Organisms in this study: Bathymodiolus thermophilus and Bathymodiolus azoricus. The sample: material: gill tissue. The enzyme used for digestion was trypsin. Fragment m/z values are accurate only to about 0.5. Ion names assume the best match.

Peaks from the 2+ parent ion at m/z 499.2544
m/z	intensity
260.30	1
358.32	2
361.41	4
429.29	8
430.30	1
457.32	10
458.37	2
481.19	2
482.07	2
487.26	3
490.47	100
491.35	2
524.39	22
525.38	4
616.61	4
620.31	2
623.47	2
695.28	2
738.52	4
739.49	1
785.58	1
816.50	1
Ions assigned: y_3 +TIK 361.41, y_4 +Y 524.39, b_4-NH3 457.32, parent-H2O++ 490.47, b_4-NH3 isotope 458.37, y_4 isotope 525.38
Rank 1: QMDVYTIK
Probability: 99%
Lower-ranked matches: none
Formula: C44H72N10O14S | Theoretical neutral mass: 996.4950 Da | Mass error: -0.8 ppm | Neutral mass: 996.494 Da